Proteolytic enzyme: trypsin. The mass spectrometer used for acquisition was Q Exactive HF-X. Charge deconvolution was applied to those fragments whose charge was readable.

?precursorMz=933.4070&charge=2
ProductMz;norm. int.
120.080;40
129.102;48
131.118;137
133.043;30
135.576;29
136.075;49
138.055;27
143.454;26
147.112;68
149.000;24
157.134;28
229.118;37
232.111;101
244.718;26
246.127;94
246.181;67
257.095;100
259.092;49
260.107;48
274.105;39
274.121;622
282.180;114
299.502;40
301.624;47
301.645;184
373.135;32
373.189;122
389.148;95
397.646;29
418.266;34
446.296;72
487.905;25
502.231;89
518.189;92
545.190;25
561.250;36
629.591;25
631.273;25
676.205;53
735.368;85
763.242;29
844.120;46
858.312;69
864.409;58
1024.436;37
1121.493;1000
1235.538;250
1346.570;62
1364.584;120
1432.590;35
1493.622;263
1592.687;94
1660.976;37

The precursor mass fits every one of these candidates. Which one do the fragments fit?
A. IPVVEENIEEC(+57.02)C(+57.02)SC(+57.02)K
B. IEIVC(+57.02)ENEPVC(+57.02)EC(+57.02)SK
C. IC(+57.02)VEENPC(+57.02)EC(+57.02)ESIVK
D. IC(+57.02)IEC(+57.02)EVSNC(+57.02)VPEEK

C fits best.

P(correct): 99%
Annotation: y1-H2O = 129.102 | imm(C(cam)) = 133.043 | y1 = 147.112 | int VE = 229.118 | int C(+57.02)V-CO = 232.111 | a2 = 246.127 | y2 = 246.181 | int EE = 259.092 | int C(+57.02)V = 260.107 | b2 = 274.121 | int EEN = 373.135 | b3 = 373.189 | int C(+57.02)VE = 389.148 | y4 = 446.296 | b4 = 502.231 | int C(+57.02)VEE = 518.189 | y9(2+) = 561.250 | b5 = 631.273 | int PC(+57.02)EC(+57.02)E = 676.205 | y6 = 735.368 | y7 = 864.409 | y8 = 1024.436 | y9 = 1121.493 | y10 = 1235.538 | y11-H2O = 1346.570 | y11 = 1364.584 | y12 = 1493.622 | y13 = 1592.687